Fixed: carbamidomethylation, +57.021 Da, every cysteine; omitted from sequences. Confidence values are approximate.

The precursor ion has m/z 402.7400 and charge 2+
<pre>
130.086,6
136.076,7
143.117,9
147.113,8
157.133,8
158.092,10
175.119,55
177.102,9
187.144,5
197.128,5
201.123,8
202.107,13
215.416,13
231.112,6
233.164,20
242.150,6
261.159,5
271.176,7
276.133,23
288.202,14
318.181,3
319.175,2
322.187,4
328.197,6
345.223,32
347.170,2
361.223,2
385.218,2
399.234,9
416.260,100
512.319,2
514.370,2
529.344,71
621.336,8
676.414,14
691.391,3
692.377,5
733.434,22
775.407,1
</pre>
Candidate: AGFLAGIR, confident
Modifications: none | Calculated monoisotopic mass: 803.4654 Da | Share of listed intensity explained: 75% | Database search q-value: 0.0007 | Neutral mass: 803.465 Da | Order not fixed by the main ion series: none
Identified fragments:
m/z 158.092: y1-NH3
m/z 175.119: y1
m/z 233.164: int(FL-CO)
m/z 242.150: int(LAG)
m/z 261.159: int(FL)
m/z 271.176: y2-NH3
m/z 276.133: b3
m/z 288.202: y2
m/z 318.181: int(GFL)
m/z 328.197: y3-NH3
m/z 345.223: y3
m/z 399.234: y4-NH3
m/z 416.260: y4
m/z 512.319: y5-NH3
m/z 529.344: y5
m/z 676.414: y6
m/z 733.434: y7

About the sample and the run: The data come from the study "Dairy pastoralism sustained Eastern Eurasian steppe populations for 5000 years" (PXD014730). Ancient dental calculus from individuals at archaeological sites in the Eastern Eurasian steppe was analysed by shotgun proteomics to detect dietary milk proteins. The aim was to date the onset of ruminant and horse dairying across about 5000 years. The sample: organism: Homo sapiens (ancient); material: dental calculus; extract: demineralized, SP3 protein extraction. Digest: trypsin. Note that the instrument was Q Exactive.